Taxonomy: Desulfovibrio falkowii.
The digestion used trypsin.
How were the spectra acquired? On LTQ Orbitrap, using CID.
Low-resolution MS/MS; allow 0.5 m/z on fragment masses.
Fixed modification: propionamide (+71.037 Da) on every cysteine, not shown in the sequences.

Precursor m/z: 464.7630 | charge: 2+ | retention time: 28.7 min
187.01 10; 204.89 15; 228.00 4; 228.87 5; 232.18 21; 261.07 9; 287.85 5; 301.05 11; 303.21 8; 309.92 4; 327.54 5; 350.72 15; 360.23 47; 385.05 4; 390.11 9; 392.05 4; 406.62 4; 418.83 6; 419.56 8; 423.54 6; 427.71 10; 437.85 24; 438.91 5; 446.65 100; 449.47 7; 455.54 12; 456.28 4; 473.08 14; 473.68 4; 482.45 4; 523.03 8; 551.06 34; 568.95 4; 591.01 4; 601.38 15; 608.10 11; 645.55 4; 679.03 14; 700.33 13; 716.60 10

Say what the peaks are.
y2	232.18
y3	303.21
y7++	350.72
y4	360.23
y6	601.38
y7	700.33

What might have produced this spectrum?
EVVQLGAGR, 99%

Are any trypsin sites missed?
None present.

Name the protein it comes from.
Pitrilysin family protein (Defa_13450, A0ABQ0E868), residues 478 to 486.

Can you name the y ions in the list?
y2, y3, y4, y6 and y7.

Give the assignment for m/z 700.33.
The ion y7 accounts for m/z 700.33: the last 7 residues (VQLGAGR), charge 1+.